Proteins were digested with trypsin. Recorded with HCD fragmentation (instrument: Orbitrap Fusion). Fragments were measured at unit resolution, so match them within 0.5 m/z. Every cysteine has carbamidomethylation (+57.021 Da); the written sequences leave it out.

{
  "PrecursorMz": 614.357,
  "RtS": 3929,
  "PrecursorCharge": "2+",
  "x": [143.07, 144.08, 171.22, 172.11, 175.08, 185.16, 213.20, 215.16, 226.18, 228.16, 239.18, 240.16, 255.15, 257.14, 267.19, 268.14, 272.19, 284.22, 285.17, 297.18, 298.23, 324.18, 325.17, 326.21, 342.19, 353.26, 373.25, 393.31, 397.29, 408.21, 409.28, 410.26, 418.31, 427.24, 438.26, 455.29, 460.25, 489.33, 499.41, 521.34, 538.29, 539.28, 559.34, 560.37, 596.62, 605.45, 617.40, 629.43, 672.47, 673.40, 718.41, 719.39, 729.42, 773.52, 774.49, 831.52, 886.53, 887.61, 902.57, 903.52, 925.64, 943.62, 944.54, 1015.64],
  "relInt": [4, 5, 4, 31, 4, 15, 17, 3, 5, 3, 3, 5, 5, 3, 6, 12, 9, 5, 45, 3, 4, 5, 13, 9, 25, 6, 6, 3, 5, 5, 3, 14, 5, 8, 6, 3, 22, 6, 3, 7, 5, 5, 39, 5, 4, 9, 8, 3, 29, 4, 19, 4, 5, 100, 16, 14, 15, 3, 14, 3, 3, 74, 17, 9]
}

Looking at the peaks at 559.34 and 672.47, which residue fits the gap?
The gap equals 113.13 and corresponds to leucine or isoleucine (L/I), which has a residue mass of 113.08.

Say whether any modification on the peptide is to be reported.
No, there is none to report.

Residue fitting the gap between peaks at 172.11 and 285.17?
Gap: 113.06 | Match: leucine or isoleucine (L/I) | Residue mass: 113.08

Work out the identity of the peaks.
[(175.08, "y1"), (272.19, "y2"), (373.25, "y3"), (460.25, "y4"), (559.34, "y5"), (672.47, "y6"), (773.52, "y7"), (886.53, "y8"), (943.62, "y9"), (172.11, "b2"), (285.17, "b3"), (342.19, "b4"), (455.29, "b5"), (255.15, "y2-NH3"), (925.64, "y9-H2O"), (267.19, "b3-H2O"), (268.14, "b3-NH3"), (324.18, "b4-H2O"), (325.17, "b4-NH3"), (438.26, "b5-NH3"), (538.29, "b6-H2O"), (539.28, "b6-NH3"), (144.08, "a2"), (257.14, "a3"), (427.24, "a5"), (605.45, "precursor-H2O++"), (560.37, "y5 M+1"), (673.40, "y6 M+1"), (774.49, "y7 M+1"), (887.61, "y8 M+1"), (944.54, "y9 M+1")]

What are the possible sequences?
NGLGITIVSTPR - confident, 99%

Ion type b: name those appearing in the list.
b2, b3, b4 and b5.

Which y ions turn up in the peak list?
y1, y2, y3, y4, y5, y6, y7, y8 and y9.

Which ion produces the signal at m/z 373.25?
The peak at m/z 373.25 comes from y3, that is, the last 3 residues (TPR), charge 1+.